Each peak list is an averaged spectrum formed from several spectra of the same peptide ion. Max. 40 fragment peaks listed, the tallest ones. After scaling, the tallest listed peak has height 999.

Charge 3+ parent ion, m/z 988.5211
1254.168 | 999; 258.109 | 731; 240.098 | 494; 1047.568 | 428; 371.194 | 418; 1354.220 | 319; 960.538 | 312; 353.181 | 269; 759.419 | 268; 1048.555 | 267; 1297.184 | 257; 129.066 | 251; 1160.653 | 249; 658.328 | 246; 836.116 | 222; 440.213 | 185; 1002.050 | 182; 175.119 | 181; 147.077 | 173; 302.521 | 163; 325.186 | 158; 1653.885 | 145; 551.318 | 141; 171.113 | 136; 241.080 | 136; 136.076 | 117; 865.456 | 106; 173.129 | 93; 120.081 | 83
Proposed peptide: EQLSPTAAYHLVHEQVISPLHSHLTR
Confidence in the match: 0.90
Chemical formula: C132H207N39O39 | Calculated mass: 2962.5413 Da | Share of listed intensity explained: 57% | From protein: HTH-type transcriptional dual regulator CecR (cecR, P0ACU0) | Residues: 125-150
Interpreted peaks: 136.076 imm(Y), 175.119 y1, 240.098 b2-H2O, 241.080 b2-NH3, 258.109 b2, 353.181 b3-H2O, 371.194 b3, 440.213 b4-H2O, 960.538 y8, 1002.050 y17(2+), 1047.568 y9, 1048.555 y9 M+1, 1160.653 y10, 1297.184 y23(2+), 1653.885 y14

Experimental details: The analysed material came from Escherichia coli. The fragmentation method was HCD.